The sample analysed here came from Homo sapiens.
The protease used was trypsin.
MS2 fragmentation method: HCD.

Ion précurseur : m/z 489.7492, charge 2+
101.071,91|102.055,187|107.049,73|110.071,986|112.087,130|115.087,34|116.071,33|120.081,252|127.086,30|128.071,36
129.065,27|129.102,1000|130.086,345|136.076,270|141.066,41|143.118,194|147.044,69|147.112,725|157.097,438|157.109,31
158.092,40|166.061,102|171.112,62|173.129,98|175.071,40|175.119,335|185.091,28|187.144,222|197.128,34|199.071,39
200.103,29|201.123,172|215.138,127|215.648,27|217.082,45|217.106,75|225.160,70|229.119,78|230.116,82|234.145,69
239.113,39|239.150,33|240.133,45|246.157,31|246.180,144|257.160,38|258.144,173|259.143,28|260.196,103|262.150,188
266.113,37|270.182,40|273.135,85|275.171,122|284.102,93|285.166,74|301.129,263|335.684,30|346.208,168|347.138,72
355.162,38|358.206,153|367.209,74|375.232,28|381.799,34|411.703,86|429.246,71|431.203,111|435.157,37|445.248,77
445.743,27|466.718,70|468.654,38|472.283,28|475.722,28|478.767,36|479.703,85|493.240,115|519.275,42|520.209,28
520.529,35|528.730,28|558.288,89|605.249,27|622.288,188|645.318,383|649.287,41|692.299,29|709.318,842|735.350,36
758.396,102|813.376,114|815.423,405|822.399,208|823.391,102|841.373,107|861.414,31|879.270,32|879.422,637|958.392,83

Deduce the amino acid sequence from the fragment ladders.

The precursor at m/z 489.7492 with charge 2+ has a neutral mass of 977.484 Da.

y series, C-terminal end first, starting from the mass of water plus a proton (19.018):
y1 147.112: +128.094 = K
y2 275.171: +128.059 = Q
y3 346.208: +71.037 = A
y4 493.240: +147.032 = M(+15.99)
y5 622.288: +129.048 = E
y6 709.318: +87.030 = S
y7 822.399: +113.081 = L/I
y8 879.422: +57.023 = G
Gap from the last y ion to MH+: 99.07 = V

The b series goes from the N-terminus, and its starting value is a proton (1.007):
b 157.097: +156.090 = a gap that may be R, or G + V (this step gives no order)
b 270.182: +113.085 = L/I

Sequence matched: VGLSEM(+15.99)AQK (theoretical mass 977.485 Da). These steps cannot tell L from I.

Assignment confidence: 99%
Fragment assignments: 147.112 = y1, 275.171 = y2, 346.208 = y3, 493.240 = y4, 622.288 = y5, 709.318 = y6, 355.162 = y6++, 822.399 = y7, 411.703 = y7++, 879.422 = y8, 157.097 = b2, 270.182 = b3, 130.086 = y1-NH3, 257.160 = y2-H2O, 258.144 = y2-NH3, 429.246 = y4-CH4SO, 558.288 = y5-CH4SO, 645.318 = y6-CH4SO, 815.423 = y8-CH4SO, 861.414 = y8-H2O, 129.102 = a2, 143.118 = int GL-CO, 171.112 = int GL, 173.129 = int LS-CO, 199.071 = int SE-H2O, 200.103 = int AQ, 201.123 = int LS, 217.082 = int SE, 347.138 = int M(+15.99)AQ, 435.157 = int SEM(+15.99)A, 101.071 = imm(Q), 102.055 = imm(E)